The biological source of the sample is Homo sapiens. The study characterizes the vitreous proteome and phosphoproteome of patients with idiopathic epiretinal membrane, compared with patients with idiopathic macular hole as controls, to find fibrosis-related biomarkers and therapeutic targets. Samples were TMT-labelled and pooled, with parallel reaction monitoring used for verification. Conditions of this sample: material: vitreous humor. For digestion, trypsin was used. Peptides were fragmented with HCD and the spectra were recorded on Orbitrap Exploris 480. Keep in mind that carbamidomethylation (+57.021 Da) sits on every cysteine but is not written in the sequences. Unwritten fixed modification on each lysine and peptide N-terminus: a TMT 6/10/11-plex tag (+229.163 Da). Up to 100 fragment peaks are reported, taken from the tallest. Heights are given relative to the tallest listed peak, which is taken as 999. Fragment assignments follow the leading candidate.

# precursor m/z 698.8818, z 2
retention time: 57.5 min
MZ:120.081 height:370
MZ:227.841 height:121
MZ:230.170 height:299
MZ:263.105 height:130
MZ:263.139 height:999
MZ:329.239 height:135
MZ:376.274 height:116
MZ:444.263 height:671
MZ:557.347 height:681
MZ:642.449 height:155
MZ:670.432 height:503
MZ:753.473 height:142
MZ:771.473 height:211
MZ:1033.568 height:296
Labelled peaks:
y2+ +PF: 263.139
b1+ +V: 329.239
b2+ +D: 444.263
b3+ +L: 557.347
b4+ +I: 670.432
b5+ +T: 771.473
b7+ +FD: 1033.568
b5-H2O+: 753.473
F immonium: 120.081
whole tag: 230.170
Best hit: VDLITFDTPF
Confidence: 99%
Modifications: only the fixed ones
Chemical formula: C64[13C]4H102N11[15N]O19
Cleavages seen: 7 of 9
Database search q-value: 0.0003
Taxon: Homo sapiens
Precursor neutral mass: 1395.749 Da